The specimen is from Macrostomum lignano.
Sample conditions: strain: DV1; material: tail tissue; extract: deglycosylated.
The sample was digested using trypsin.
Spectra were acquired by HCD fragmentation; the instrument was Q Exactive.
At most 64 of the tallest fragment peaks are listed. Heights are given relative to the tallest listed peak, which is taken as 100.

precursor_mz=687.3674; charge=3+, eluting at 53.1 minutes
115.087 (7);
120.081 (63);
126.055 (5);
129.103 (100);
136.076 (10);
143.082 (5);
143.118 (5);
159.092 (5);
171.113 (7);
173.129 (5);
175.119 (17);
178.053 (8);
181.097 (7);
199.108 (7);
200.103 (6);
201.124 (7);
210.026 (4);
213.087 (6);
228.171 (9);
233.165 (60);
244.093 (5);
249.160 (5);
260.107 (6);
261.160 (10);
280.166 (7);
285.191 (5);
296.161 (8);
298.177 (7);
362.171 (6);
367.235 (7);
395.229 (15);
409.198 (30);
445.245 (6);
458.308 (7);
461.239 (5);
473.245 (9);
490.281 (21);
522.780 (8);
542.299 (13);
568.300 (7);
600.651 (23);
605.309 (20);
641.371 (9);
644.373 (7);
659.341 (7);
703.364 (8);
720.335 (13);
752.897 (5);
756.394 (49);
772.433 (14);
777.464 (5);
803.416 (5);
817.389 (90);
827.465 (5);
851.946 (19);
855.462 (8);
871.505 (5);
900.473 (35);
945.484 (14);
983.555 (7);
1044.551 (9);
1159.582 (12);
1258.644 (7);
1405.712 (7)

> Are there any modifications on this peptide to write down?
No.

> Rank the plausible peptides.
FIPPTVFVDVKPDDALMR [near certain]

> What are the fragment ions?
120.081 [immonium F] | 171.113 [int(PT-CO)] | 173.129 [int(TV-CO)] | 175.119 [y1] | 181.097 [int(PT-H2O)] | 199.108 [int(PT)] | 201.124 [int(TV)] | 213.087 [int(PD)] | 228.171 [int(VK)] | 233.165 [a2] | 261.160 [b2] | 280.166 [int(PTV-H2O)] | 296.161 [int(PPT)] | 298.177 [int(PTV)] | 362.171 [int(FVD)] | 395.229 [int(PPTV)] | 409.198 [y7 2+] | 445.245 [int(PTVF)] | 461.239 [int(VFVD)] | 473.245 [y8 2+] | 490.281 [y4] | 522.780 [y9 2+] | 542.299 [int(PPTVF)] | 568.300 [y15 3+] | 600.651 [y16 3+] | 605.309 [y5] | 641.371 [int(PPTVFV)] | 659.341 [int(PTVFVD)] | 703.364 [y12 2+] | 720.335 [y6] | 752.897 [y13 2+] | 803.416 [y14 2+] | 817.389 [y7] | 851.946 [y15 2+] | 900.473 [y16 2+] | 945.484 [y8] | 1044.551 [y9] | 1159.582 [y10] | 1258.644 [y11] | 1405.712 [y12]